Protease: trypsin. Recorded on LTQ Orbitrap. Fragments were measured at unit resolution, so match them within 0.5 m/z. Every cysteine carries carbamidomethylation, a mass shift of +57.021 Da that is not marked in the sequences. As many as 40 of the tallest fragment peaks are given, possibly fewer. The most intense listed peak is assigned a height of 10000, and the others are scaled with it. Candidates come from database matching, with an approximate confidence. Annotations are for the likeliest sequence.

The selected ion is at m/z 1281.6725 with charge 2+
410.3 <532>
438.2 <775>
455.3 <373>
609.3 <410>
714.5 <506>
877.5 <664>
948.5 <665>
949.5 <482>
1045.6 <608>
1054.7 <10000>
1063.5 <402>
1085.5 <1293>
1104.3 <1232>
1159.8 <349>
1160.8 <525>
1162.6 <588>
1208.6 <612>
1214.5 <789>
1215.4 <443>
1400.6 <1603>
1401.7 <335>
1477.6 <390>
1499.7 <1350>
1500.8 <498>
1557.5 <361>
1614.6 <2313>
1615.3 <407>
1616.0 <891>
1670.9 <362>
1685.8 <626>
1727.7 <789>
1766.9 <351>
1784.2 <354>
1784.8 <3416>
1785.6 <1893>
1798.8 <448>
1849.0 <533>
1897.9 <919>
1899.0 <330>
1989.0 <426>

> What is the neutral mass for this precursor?
2561.330 Da, i.e. (m/z − 1.00728) × 2.

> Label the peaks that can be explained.
- y5, 714.5
- y6 +Y, 877.5
- y8 +HA, 1085.5
- y9 +E, 1214.5
- y10 +W, 1400.6
- y11 +V, 1499.7
- y12 +D, 1614.6
- y13 +I, 1727.7
- y14 +G, 1784.8
- y15 +L, 1897.9
- y17++ +PL, 1054.7
- y18++ +V, 1104.3
- y19++ +L, 1160.8
- b5, 455.3
- b11, 1063.5
- b12 +V, 1162.6
- b14 +WE, 1477.6
- b16 +HA, 1685.8
- b17 +Y, 1849.0
- y14-H2O, 1766.9
- b11-H2O, 1045.6
- y9 iso1, 1215.4
- y10 iso1, 1401.7
- y11 iso1, 1500.8
- y14 iso1, 1785.6
- y15 iso1, 1899.0

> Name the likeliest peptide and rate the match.
GANLVPLLGIDVWEHAYYLQYK, almost certain

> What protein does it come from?
Superoxide dismutase [Mn], mitochondrial (SODA, Q43008), residues 182 to 203.

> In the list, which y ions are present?
y5, y6, y8, y9, y10, y11, y12, y13, y14, y15, y17, y18 and y19.